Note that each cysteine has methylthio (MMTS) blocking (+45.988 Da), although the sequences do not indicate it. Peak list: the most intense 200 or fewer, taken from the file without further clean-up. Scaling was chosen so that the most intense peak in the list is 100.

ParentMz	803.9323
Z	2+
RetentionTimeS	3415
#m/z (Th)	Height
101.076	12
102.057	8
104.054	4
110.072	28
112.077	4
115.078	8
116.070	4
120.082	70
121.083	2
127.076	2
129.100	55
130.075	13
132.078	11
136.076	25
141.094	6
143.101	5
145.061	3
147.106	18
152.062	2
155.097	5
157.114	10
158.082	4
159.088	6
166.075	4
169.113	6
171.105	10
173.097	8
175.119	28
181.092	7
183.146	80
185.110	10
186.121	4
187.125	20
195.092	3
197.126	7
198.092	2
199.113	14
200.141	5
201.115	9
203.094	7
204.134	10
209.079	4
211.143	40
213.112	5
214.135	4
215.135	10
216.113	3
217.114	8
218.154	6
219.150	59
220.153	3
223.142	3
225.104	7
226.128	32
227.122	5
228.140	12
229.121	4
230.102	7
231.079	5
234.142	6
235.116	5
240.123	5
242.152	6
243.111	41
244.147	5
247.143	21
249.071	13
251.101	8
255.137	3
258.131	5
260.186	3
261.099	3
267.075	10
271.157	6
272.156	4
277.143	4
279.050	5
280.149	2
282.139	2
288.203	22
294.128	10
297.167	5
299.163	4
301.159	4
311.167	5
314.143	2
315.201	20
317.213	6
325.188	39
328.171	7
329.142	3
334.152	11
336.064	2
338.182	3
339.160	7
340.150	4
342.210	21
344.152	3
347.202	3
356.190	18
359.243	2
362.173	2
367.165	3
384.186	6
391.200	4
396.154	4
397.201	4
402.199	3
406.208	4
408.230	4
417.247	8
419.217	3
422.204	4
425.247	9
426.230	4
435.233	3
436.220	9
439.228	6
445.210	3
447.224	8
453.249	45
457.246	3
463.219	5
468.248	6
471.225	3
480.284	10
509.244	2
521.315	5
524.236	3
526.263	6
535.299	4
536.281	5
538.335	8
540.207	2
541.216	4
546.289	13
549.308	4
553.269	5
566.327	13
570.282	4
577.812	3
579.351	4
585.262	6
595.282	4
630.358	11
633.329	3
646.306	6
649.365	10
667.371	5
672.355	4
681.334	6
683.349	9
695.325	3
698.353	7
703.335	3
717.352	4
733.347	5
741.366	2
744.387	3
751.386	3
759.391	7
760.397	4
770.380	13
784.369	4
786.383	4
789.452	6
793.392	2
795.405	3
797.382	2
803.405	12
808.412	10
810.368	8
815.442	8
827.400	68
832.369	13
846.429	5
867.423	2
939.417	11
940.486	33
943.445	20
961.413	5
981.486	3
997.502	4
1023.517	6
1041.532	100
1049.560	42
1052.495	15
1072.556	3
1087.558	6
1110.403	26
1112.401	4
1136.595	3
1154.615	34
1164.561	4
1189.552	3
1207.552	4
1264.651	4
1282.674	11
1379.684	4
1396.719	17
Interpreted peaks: 175.119 is y1 +R, 288.203 is y2 +L, 417.247 is y3 +E, 546.289 is y4 +E, 683.349 is y5 +H, 770.380 is y6 +S, 827.400 is y7 +G, 940.486 is y8 +I, 1041.532 is y9 +T, 1154.615 is y10 +I, 577.812 is y10(2+), 1282.674 is y11 +Q, 1396.719 is y12 +N, 211.143 is b2 +PI, 325.188 is b3 +N, 453.249 is b4 +Q, 566.327 is b5 +I, 667.371 is b6 +T, 810.368 is y7-NH3, 1023.517 is y9-H2O, 633.329 is y11-NH3(2+), 1379.684 is y12-NH3, 435.233 is b4-H2O, 436.220 is b4-NH3, 549.308 is b5-NH3, 649.365 is b6-H2O, 538.335 is a5, 356.190 is internal INQ, 396.154 is internal HEE, 110.072 is imm. H
Sequence: PINQITIGSHEELR 0.99
Modified residues: none
Molecular formula: C69H115N21O23
Monoisotopic mass: 1605.8475 Da
Mass error: +1.6 ppm
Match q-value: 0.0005
Residues the ladder does not order: P1-I2

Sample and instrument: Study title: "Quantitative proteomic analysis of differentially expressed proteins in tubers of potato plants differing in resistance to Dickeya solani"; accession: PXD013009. Taxonomy: Solanum tuberosum. Lyophilized tuber tissue solubilized in ammonium bicarbonate/SDS, acetone precipitated, Lys-C and trypsin digested; nanoACQUITY BEH C18 nano-LC (5-35% acetonitrile, 180 min) coupled to Q Exactive, data-dependent MS/MS. Recorded for this sample: material: tuber tissue. The peptides result from digestion with trypsin. The measurements were made on Q Exactive.